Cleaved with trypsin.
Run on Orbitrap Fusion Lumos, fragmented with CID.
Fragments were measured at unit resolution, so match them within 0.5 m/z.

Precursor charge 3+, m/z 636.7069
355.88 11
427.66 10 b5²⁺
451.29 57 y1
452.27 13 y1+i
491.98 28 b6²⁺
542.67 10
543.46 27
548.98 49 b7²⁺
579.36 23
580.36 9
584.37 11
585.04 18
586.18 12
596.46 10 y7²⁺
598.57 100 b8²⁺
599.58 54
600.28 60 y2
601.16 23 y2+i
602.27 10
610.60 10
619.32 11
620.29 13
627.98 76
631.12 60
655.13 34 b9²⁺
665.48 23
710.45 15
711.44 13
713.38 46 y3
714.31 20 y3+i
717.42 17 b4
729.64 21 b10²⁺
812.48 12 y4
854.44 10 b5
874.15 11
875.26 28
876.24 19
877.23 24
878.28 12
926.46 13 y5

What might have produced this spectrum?
  (tmtpro)-ISVLHQNVLC(mmts)K(tmtpro) - 0.99

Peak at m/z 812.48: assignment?
The peak at m/z 812.48 is y4: the last 4 residues (VLCK), charge 1+.

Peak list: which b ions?
b4, b5, b6, b7, b8, b9 and b10.

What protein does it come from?
FYVE, RhoGEF and PH domain-containing protein 6 (FGD6, Q6ZV73), residues 361 to 371.

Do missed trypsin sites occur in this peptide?
No, none.